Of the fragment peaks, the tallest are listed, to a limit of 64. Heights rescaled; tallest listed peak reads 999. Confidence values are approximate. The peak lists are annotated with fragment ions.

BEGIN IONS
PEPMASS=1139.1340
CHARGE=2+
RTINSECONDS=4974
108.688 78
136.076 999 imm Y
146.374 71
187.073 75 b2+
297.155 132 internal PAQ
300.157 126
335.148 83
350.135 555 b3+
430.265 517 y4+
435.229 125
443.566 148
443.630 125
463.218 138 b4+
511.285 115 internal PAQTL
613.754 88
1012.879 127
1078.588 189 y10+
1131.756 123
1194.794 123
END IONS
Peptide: ADYLLPAQTLIFPLAGYPSVK (90%)
Calculated mass: 2276.2457 Da; Backbone bonds with an ion: 5 of 20; Protein: ABC transporter, substrate-binding protein, family 5 (FUT82_03570, A0A0B7GVL9); Residues: 332-352; Observed mass: 2276.253 Da; Stretches of unproven order: A1-D2, L5-I11, F12-Y17, P18-K21

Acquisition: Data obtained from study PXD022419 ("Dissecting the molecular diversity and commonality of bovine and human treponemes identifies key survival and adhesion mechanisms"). Cell pellets lysed in SDS/DTT with heating and sonication, FASP digestion with trypsin, desalted; nanoLC on a 50 cm C18 column with a 90 min gradient; Q Exactive data-dependent top-10 HCD. The sample: material: cell pellet. Protease for the digest: trypsin. MS instrument: Q Exactive.